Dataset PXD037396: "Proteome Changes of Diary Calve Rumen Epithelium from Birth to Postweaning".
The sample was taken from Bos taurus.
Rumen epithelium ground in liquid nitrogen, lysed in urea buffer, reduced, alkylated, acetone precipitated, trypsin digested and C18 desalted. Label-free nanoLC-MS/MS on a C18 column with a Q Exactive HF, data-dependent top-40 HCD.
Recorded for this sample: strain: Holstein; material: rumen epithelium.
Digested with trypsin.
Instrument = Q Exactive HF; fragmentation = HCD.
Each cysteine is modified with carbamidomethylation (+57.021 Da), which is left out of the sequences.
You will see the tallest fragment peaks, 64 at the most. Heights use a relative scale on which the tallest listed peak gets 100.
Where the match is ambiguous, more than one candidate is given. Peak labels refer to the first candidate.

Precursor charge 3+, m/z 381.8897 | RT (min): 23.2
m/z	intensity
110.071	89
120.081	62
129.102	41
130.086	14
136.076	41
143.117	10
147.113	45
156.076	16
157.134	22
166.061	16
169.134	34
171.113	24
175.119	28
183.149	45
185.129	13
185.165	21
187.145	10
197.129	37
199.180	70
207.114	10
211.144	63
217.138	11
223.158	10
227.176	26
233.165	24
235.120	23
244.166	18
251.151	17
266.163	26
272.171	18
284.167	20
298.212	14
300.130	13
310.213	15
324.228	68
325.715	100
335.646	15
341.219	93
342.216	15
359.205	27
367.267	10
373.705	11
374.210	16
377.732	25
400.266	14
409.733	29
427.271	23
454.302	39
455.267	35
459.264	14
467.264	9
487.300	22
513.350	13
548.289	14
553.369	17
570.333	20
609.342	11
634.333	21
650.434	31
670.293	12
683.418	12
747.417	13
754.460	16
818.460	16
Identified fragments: 147.11 is y1 +K, 244.17 is y2 +P, 272.17 is y4^2 +WL, 227.18 is b2 +LL, 341.22 is b3 +N, 454.30 is b4 +L, 129.10 is y1-18, 130.09 is y1-17, 199.18 is a2
Peptide: LLNLM[Oxidation]WLPK - very low, 35% / PIPHTTRPPK - very low, 15%
Neutral mass: 1142.647 Da